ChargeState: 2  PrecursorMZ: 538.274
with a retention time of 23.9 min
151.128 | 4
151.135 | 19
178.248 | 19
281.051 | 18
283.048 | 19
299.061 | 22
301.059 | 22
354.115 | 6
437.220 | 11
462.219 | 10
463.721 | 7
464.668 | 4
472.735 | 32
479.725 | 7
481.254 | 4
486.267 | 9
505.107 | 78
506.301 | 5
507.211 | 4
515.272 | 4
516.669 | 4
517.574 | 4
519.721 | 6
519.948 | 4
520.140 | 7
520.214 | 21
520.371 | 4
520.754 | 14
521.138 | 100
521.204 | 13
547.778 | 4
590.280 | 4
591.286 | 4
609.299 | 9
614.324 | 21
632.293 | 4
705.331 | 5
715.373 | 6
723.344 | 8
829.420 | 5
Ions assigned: 462.219 = y(4) | 590.280 = y(5) +Q | 486.267 = b(4) | 614.324 = b(5) +Q | 715.373 = b(6) +T | 829.420 = b(7) +N | 463.721 = b(8)-H2O(2+)
Assignment: TREVQTNDL
ID confidence: 0.90
Runners-up: none in contention
PTMs: none
Chemical formula: C43H74N14O18
Theoretical neutral mass: 1074.5306 Da
Matched intensity: 11%
Cleavages seen: 4 of 8
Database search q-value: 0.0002
Taxon: Homo sapiens
Order not fixed by the main ion series: T1-V4, D8-L9

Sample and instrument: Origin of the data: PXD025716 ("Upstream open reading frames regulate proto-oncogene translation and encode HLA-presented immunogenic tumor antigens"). The biological material was derived from Homo sapiens. Sample conditions: material: CD34-enriched hematopoietic progenitor cells from mobilized blood; clinical group: benign (no hematological malignancy); extract: HLA class I peptides (W6/32 immunoaffinity); method: nano-LC-MS/MS, Orbitrap Fusion Lumos, CID, positive. There was no protease digestion in this experiment. These are CID spectra.